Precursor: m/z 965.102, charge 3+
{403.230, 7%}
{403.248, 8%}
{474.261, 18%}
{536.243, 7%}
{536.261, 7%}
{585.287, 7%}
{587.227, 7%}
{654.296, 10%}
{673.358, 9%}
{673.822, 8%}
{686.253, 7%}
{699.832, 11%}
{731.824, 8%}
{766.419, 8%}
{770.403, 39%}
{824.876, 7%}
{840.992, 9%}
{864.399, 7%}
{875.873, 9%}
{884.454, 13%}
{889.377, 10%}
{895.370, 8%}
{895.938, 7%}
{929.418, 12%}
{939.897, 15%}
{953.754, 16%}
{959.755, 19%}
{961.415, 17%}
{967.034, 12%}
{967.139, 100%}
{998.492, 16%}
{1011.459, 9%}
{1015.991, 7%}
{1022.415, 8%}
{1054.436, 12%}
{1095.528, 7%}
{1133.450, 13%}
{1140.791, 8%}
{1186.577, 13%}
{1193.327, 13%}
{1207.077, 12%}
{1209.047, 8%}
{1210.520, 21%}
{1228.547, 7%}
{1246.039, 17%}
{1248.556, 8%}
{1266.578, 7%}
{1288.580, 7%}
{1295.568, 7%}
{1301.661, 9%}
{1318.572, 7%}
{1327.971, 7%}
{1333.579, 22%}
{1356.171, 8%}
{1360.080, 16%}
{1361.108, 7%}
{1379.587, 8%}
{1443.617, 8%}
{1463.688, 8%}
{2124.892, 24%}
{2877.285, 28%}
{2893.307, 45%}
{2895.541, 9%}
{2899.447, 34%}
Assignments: [(403.230, "y3+ +N[+0.9840]LR"), (474.261, "y4+ +A"), (673.358, "y6+ +AQ"), (770.403, "y7+ +P"), (884.454, "y8+ +N"), (998.492, "y9+ +N"), (1186.577, "y11+ +ST"), (673.822, "y12++ +C[+57.0215]"), (1133.450, "b9+"), (1333.579, "b11+ +LS"), (1210.520, "b21++"), (1246.039, "b22++ +A"), (1360.080, "b24++ +N[+0.9840]L"), (585.287, "y11-NH3++"), (1443.617, "y13-H2O+"), (1228.547, "b10-H2O+"), (889.377, "b15-NH3++"), (939.897, "b16-NH3++")]
Best match: GQC[+57.0215]EKC[+57.0215]QEILSVDC[+57.0215]STNNPAQAN[+0.9840]LR
Confidence: probable
Explained intensity: 30%; Cleavages seen: 11 of 24; From protein: Clusterin (Clu, Q06890); Organism: Mus musculus; Neutral mass: 2892.284 Da; Residues the ladder does not order: G1-I9, L10-S11, V12-D13, S15-T16, A20-Q21, N23-L24

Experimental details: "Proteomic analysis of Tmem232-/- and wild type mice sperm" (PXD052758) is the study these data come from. The sample originates from Mus musculus. Experimental condition: material: sperm from caudal epididymis; time: 8 weeks old; multiplexed genotypes: Tmem232 knockout and wild type. The protease used was trypsin. Tandem mass spectra were obtained on timsTOF Pro. Charge deconvolution was applied to those fragments whose charge was readable.